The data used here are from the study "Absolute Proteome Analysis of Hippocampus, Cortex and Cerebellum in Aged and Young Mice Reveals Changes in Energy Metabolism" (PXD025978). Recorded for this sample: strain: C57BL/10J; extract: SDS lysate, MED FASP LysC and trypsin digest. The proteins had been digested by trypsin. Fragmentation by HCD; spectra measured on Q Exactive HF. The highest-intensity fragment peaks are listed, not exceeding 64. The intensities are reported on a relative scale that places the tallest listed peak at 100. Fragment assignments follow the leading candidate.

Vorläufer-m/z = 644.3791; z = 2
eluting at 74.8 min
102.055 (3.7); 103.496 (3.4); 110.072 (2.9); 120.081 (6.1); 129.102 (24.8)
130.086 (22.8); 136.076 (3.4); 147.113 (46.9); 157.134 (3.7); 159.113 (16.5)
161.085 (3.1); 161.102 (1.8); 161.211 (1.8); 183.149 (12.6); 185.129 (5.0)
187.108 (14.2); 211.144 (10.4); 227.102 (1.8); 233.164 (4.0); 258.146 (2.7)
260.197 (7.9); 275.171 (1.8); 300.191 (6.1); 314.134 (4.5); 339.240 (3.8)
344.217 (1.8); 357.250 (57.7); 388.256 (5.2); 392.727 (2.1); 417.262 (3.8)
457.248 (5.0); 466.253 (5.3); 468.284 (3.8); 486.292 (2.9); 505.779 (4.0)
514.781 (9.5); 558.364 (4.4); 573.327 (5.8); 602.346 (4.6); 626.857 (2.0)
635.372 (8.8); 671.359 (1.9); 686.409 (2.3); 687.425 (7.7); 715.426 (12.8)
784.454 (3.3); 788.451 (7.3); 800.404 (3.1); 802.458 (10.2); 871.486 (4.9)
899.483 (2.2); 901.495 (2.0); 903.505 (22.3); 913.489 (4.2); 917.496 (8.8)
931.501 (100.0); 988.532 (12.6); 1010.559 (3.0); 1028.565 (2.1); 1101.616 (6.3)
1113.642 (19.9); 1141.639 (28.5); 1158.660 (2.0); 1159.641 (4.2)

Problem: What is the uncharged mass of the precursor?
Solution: Neutral mass: 1286.744 Da; formula: (m/z − 1.00728) × 2.

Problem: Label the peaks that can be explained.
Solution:
102.055 → Imm-E
120.081 → Imm-F
129.102 → y1-H2O
130.086 → y1-NH3
147.113 → y1
183.149 → PL-CO internal
211.144 → PL internal
227.102 → EP internal
233.164 → a2
260.197 → y2
314.134 → SEP internal
339.240 → y3-H2O
357.250 → y3
392.727 → b7-H2O²⁺
417.262 → b3
466.253 → b8²⁺
468.284 → y4-H2O
486.292 → y4
505.779 → b9-H2O²⁺
514.781 → b9²⁺
573.327 → y5
602.346 → b5
635.372 → precursor-H2O²⁺
686.409 → y6
715.426 → b6
784.454 → b7-H2O
802.458 → b7
871.486 → y8
903.505 → a8
913.489 → b8-H2O
931.501 → b8
1113.642 → a10
1141.639 → b10

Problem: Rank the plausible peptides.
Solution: LFRGQISEPLK, secure

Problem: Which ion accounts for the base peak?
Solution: Ion: b8. m/z: 931.501. Corresponds to the first 8 residues (LFRGQISE), charge 1+.